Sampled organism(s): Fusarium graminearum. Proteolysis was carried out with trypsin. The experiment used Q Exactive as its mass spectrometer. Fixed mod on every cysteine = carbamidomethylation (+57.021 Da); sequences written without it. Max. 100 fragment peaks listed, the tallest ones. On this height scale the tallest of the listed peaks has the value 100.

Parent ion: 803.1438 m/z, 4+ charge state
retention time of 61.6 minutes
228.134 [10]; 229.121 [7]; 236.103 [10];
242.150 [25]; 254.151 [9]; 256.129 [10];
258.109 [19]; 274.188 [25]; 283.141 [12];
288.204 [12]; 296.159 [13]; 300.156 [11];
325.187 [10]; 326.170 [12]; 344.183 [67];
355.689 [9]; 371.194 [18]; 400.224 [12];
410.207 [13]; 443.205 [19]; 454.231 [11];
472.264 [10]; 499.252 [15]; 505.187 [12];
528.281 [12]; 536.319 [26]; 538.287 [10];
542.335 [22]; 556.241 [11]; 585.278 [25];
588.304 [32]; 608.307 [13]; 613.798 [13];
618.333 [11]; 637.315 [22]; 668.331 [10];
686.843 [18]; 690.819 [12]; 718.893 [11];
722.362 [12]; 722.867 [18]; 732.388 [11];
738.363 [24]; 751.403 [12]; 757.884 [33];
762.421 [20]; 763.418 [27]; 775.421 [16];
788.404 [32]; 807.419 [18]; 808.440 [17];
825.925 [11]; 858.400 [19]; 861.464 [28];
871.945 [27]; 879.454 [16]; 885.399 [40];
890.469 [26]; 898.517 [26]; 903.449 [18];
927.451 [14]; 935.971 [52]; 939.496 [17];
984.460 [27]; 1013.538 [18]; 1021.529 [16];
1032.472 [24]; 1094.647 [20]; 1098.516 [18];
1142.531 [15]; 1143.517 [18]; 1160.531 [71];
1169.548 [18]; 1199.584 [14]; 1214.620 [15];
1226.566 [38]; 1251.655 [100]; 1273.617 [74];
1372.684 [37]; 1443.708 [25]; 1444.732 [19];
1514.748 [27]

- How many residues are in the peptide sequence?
  Residue count: 30.

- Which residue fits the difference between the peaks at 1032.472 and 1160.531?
  The gap amounts to 128.059; the matching residue is glutamine (Q) at residue mass 128.059.

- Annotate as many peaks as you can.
  * 288.204 = y2
* 536.319 = y4
* 326.170 = y5++
* 788.404 = y6
* 903.449 = y7
* 1032.472 = y8
* 1160.531 = y9
* 1273.617 = y10
* 637.315 = y10++
* 1372.684 = y11
* 686.843 = y11++
* 1443.708 = y12
* 722.362 = y12++
* 1514.748 = y13
* 757.884 = y13++
* 807.419 = y14++
* 871.945 = y15++
* 935.971 = y17++
* 538.287 = b5
* 738.363 = b7
* 885.399 = b8
* 443.205 = b8++
* 984.460 = b9
* 1098.516 = b10
* 1169.548 = b11
* 585.278 = b11++
* 1226.566 = b12
* 613.798 = b12++
* 1142.531 = y9-H2O
* 1143.517 = y9-NH3
* 927.451 = y17-NH3++
* 228.134 = internal GIG
* 229.121 = internal EV
* 242.150 = internal IQ
* 258.109 = internal QE
* 300.156 = internal AEV
* 371.194 = internal IQE
* 722.867 = y12++ isotope

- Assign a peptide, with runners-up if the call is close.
  1. AMVVHEAM(+15.99)VNAGIGAEVAAVIQEDHDTFLR (90%)

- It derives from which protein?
  3-methyl-2-oxobutanoate dehydrogenase (2-methylpropanoyl-transferring) (MDCFG202_LOCUS142624, A0A9N8NH48, Gibberella zeae), residues 335 to 364; the same sequence is also encoded elsewhere (other genes: 1).